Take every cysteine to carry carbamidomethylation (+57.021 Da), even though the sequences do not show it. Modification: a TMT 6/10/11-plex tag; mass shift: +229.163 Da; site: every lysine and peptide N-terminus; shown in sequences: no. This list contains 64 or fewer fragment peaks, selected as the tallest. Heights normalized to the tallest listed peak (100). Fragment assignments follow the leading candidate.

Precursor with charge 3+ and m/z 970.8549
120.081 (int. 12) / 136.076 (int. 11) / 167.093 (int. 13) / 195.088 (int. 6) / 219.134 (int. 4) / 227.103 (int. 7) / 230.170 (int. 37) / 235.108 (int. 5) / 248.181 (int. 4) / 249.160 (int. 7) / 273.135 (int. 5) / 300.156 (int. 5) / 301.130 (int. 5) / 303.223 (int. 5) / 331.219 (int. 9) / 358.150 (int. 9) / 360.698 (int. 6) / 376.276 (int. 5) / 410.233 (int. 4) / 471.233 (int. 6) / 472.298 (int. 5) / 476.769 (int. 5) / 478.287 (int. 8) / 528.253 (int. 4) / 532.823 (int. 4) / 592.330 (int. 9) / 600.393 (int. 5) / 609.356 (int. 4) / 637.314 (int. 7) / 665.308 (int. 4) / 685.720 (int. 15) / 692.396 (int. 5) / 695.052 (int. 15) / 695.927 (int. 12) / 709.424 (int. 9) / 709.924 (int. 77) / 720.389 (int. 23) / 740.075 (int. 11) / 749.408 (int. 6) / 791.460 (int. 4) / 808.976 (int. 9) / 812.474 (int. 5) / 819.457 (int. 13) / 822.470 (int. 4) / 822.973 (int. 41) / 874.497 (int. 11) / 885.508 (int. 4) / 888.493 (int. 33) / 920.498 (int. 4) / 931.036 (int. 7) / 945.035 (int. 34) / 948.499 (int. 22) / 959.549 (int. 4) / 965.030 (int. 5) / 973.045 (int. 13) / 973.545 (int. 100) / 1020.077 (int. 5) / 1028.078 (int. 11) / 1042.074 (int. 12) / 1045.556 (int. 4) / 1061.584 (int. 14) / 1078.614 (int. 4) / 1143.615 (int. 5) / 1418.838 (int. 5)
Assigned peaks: y2 +SI 219.134 | b1 +T 331.219 | b2 +F 478.287 | b3 +N 592.330 | b4 +Q 720.389 | b5 +V 819.457 | b6 +E 948.499 | b7 +I 1061.584 | b8 +K 1418.838 | b8++ 709.924 | b10++ +PE 822.973 | b11++ +M 888.493 | b12++ +I 945.035 | b13++ +G 973.545 | b14++ +H 1042.074 | b13-NH3++ 965.030 | a1 303.223 | a4 692.396 | a5 791.460 | int. GH-CO 167.093 | int. GH 195.088 | int. PE 227.103 | int. FS 235.108 | int. HY-CO 273.135 | int. LGE 300.156 | int. HY 301.130 | int. GHY 358.150 | int. IGHY 471.233 | int. EIK 600.393 | int. PEMIGH 665.308 | immonium F 120.081 | immonium Y 136.076 | cleaved tag 230.170
Top hit: TFNQVEIKPEMIGHYLGEFSI [confident, 99%]
Modified residues: only the fixed ones | Formula: C129[13C]8H210N28[15N]2O37S | Intensity explained: 72% | Bond coverage: 14 of 20 | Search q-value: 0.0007 | From protein: Small ribosomal subunit protein uS19 (RPS15, P62841) | Location: 101-121 | Protein's organism: Homo sapiens | Order taken from the database: P9-E10, Y15-F19, S20-I21

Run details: Sample from Homo sapiens. Recorded for this sample: material: lung tissue; clinical group: never-smoker lung adenocarcinoma without EGFR or ALK alteration; extract: tryptic peptides, high-pH reversed-phase fraction, global proteome; fraction: 5. Cleaved with trypsin. Fragment spectra were generated by HCD and measured on Q Exactive.